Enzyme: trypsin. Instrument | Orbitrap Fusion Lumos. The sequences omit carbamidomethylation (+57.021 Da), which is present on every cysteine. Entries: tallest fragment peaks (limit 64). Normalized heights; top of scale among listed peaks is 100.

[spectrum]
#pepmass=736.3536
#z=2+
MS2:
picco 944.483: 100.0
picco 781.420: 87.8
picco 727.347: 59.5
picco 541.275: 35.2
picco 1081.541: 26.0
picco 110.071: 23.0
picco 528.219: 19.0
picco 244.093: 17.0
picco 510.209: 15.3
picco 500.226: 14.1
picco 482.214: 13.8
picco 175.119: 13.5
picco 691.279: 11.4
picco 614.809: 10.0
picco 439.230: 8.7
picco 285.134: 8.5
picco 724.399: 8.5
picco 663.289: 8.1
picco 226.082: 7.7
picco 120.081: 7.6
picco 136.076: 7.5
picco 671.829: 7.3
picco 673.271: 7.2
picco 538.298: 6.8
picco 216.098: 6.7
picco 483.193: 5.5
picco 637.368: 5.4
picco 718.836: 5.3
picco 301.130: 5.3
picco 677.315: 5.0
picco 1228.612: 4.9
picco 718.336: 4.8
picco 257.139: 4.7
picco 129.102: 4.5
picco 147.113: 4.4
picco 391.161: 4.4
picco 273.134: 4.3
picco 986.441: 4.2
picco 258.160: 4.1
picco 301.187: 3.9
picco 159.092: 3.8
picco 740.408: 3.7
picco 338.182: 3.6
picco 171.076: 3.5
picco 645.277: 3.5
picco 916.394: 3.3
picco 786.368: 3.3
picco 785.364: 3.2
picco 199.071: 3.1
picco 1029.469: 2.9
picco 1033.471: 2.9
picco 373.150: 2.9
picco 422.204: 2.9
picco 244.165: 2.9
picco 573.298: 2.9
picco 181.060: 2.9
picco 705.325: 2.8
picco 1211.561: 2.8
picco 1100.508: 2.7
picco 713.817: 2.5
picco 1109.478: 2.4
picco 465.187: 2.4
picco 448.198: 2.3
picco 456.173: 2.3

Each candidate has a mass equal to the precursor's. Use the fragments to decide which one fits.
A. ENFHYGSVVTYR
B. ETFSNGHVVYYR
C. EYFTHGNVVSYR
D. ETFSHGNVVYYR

ENFHYGSVVTYR, candidate A.

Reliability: firm, 99%
Annotation: imm H = 110.071, imm F = 120.081, imm Y = 136.076, y1 = 175.119, a2 = 216.098, b2-18 = 226.082, b2 = 244.093, internal FH-28 = 257.139, internal HY-28 = 273.134, internal FH = 285.134, internal HY = 301.130, y2 = 338.182, b3-18 = 373.150, b3 = 391.161, y3-17 = 422.204, y3 = 439.230, internal FHY = 448.198, a4 = 500.226, b4-18 = 510.209, b4 = 528.219, y4 = 538.298, y9^2 = 541.275, y10^2 = 614.809, y5 = 637.368, a5 = 663.289, y11^2 = 671.829, b5-18 = 673.271, b5 = 691.279, y6 = 724.399, parent-18^2 = 727.347, y7 = 781.420, b8-18 = 916.394, y8 = 944.483, b9 = 1033.471, y9 = 1081.541, y10 = 1228.612